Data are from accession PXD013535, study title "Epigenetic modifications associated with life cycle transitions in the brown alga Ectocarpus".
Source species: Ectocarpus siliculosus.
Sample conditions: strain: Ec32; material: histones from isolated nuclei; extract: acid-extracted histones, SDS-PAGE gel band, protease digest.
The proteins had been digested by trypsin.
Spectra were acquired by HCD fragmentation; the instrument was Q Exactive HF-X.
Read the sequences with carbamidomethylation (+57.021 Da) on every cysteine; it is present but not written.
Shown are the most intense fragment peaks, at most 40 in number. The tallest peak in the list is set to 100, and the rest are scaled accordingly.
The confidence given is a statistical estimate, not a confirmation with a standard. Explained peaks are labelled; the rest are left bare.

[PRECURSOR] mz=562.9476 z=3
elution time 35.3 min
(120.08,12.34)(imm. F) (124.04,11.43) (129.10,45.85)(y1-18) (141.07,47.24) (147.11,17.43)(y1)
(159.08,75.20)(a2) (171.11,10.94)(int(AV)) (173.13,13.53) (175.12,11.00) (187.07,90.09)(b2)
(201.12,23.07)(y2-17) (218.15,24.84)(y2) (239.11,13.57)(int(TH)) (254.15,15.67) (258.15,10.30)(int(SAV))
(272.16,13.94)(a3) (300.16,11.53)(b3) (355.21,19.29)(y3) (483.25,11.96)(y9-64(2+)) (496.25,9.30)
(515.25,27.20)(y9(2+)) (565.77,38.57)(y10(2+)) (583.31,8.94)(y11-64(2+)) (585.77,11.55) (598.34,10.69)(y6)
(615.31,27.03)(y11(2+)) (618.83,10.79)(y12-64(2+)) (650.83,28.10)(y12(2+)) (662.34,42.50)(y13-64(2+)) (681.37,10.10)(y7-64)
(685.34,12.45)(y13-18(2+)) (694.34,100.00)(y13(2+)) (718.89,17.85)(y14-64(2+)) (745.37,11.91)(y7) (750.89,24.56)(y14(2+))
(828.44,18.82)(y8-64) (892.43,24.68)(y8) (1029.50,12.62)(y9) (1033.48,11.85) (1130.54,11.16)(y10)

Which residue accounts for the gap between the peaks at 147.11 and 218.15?
Observed difference: 71.04. Matching residue: alanine (A). Residue mass: 71.04.

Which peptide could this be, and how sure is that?
1. GEISAVTHFM[Oxidation]TAAHAK (0.99)

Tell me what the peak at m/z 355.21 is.
For m/z 355.21, the assignment is y3: the last 3 residues (HAK), charge 1+.

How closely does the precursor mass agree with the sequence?
The theoretical m/z is 562.9471, which gives an error of +0.8 ppm.

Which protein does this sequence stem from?
Mannitol 1-phosphate dehydrogenase (MPDH1, D7FMJ8), residues 97 to 112.